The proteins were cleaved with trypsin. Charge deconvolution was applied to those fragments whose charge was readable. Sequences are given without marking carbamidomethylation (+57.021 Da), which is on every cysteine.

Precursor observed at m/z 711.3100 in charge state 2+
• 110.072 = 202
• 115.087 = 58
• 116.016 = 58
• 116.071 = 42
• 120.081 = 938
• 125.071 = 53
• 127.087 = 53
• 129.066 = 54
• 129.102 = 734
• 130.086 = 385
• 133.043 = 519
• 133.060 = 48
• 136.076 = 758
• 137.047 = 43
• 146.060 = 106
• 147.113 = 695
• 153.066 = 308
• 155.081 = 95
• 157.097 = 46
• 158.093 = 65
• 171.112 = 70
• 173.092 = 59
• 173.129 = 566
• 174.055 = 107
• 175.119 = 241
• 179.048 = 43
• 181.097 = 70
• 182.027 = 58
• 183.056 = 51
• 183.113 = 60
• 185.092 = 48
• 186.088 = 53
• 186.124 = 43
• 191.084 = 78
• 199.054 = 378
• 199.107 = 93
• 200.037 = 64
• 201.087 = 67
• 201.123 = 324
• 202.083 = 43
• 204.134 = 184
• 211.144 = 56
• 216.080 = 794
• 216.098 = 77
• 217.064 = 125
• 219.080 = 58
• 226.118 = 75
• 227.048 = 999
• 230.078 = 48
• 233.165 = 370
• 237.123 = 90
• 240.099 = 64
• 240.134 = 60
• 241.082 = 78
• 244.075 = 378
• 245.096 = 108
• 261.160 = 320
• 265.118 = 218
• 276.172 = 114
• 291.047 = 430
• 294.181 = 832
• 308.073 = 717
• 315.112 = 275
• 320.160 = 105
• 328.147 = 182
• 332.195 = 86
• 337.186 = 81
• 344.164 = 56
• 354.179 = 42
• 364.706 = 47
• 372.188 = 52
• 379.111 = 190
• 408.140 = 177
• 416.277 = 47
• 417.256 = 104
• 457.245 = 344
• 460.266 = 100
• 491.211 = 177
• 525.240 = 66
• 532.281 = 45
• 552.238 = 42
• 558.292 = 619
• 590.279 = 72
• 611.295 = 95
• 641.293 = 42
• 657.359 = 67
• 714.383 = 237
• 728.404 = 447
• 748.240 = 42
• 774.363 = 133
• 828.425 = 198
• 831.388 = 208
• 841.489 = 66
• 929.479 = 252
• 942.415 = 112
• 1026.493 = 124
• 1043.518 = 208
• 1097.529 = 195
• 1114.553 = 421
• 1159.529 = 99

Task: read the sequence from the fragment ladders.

The precursor m/z of 711.3100 at charge 2+ translates to a neutral mass of 1420.605 Da.

From a start of water plus a proton (19.018), the y ions read from the C-terminal end:
y1 147.113: +128.095 = K
y2 294.181: +147.068 = F
y3 457.245: +163.064 = Y
y4 558.292: +101.047 = T
y5 657.359: +99.067 = V
y6 714.383: +57.024 = G
y7 828.425: +114.042 = N
y8 929.479: +101.054 = T
y9 1043.518: +114.039 = N
y10 1114.553: +71.035 = A
End of the y ladder to MH+: 307.06 = maybe C(+57.02) + M(+15.99); order not shown

b ladder (N-terminus first), start = proton (1.007):
b2 308.073: +307.066 = maybe C(+57.02) + M(+15.99); order not shown
b3 379.111: +71.038 = A

The steps fix [307.066]ANTNGVTYFK, where a mass stands for residues that they leave open.

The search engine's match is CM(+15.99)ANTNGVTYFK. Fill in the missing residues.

- C(+57.02)M(+15.99): calculated 307.066, observed 307.066
Total: 1420.612 Da calculated, 1420.605 Da from the precursor.

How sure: 99%
Fragment ions: {"immonium F": 120.081, "y1-H2O": 129.102, "y1-NH3": 130.086, "a1": 133.043, "immonium Y": 136.076, "y1": 147.113, "b2-CH4SO": 244.075, "y2-H2O": 276.172, "y2": 294.181, "b2": 308.073, "b3-CH4SO": 315.112, "int. TNGV": 372.188, "b3": 379.111, "y3": 457.245, "y4": 558.292, "y5": 657.359, "y6": 714.383, "b7-NH3": 748.240, "y7": 828.425, "y8": 929.479, "y9-NH3": 1026.493, "y9": 1043.518, "y10-NH3": 1097.529, "y10": 1114.553}